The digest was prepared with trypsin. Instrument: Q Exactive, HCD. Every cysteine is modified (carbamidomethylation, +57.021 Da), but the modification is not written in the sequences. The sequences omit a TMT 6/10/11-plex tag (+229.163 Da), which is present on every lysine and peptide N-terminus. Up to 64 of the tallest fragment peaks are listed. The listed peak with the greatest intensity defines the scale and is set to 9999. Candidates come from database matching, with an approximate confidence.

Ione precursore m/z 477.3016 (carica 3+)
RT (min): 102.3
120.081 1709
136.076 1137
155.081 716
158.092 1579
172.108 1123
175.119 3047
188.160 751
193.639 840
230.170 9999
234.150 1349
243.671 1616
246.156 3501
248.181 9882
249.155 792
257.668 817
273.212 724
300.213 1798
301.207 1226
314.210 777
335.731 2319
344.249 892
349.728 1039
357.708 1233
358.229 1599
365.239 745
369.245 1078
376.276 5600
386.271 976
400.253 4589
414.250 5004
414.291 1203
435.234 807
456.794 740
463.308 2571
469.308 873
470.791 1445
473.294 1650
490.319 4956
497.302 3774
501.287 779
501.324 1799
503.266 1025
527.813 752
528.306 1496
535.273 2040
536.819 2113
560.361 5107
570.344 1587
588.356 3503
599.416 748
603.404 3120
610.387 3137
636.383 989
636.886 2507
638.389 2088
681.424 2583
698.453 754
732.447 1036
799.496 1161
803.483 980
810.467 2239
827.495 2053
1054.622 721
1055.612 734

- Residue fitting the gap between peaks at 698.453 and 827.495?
  The match is glutamate (E): gap 129.042, residue mass 129.043.

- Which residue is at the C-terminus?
  Lysine, written K.

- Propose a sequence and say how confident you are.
  #1 RQLAELNK (confidence 0.99)

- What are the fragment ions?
  y1 376.276; y2 490.319; y3 603.404; y4 732.447; y5 803.483; b1 386.271; b1++ 193.639; b2++ 257.668; b3++ 314.210; b4 698.453; b4++ 349.728; b5 827.495; b5++ 414.250; b6++ 470.791; b7 1054.622; b7++ 527.813; y2-NH3 473.294; b2-NH3 497.302; b2-NH3++ 249.155; b3-NH3 610.387; b4-NH3 681.424; b5-NH3 810.467; a3 599.416; a5 799.496; intact tag 230.170

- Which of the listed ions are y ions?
  y1, y2, y3, y4 and y5.